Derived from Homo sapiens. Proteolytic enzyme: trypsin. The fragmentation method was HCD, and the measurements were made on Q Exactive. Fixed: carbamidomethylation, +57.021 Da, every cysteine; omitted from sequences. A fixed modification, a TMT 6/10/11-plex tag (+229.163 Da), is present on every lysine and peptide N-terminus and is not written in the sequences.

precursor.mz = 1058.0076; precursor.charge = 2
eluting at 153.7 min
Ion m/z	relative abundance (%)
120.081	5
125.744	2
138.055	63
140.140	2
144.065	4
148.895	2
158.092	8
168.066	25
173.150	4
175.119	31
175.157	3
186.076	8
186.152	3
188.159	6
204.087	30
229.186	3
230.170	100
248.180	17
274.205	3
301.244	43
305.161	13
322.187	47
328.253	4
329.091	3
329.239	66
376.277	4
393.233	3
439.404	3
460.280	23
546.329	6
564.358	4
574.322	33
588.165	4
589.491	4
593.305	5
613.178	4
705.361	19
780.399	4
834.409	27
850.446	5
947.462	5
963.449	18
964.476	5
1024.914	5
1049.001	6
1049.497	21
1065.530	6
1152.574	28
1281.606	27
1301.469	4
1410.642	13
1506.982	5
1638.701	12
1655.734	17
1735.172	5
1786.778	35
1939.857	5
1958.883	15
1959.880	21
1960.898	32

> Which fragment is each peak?
175.119 y1, 322.187 y2, 593.305 y5, 850.446 y8, 964.476 y9, 1065.530 y10, 1152.574 y11, 1281.606 y12, 1410.642 y13, 1655.734 y15, 1786.778 y16, 329.239 b1, 460.280 b2, 574.322 b3, 705.361 b4, 834.409 b5, 963.449 b6, 158.092 y1-NH3, 305.161 y2-NH3, 947.462 y9-NH3, 1638.701 y15-NH3, 301.244 a1, 546.329 a3, 1049.001 parent-H2O^2, 1049.497 parent-NH3^2, 120.081 F immonium, 230.170 intact tag

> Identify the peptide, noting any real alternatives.
VMNMEESTNGSLAAEFR
Probability: 99%
Could also be: -